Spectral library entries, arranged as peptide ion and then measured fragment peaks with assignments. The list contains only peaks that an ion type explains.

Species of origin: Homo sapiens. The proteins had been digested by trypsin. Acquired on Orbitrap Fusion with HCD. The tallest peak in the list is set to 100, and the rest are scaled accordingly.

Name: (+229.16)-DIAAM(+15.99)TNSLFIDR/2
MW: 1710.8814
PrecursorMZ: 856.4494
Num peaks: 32
120.081 1 F immonium
175.119 12 y1+
230.170 6 intact tag
273.119 1 y2-NH3+
317.202 1 a1+
345.197 10 b1+
430.286 7 a2+
458.281 5 b2+
529.318 6 b3+
550.301 1 y4+
572.359 1 a4+
600.356 6 b4+
663.382 1 y5+
683.391 1 b5-CH4SO+
784.441 1 b6-CH4SO+
824.449 100 precursor-CH4SO++
847.438 2 precursor-H2O++
864.458 6 y7+
898.478 1 b7-CH4SO+
948.476 1 y8-NH3+
965.507 3 y8+
985.517 2 b8-CH4SO+
1048.542 3 y9-CH4SO+
1098.598 2 b9-CH4SO+
1119.577 4 y10-CH4SO+
1190.616 6 y11-CH4SO+
1245.665 2 b10-CH4SO+
1254.615 2 y11+
1303.700 5 y12-CH4SO+
1473.780 4 b12-CH4SO+
1537.778 1 b12+
1538.791 1 b12+ iso1
Probability correct: 0.99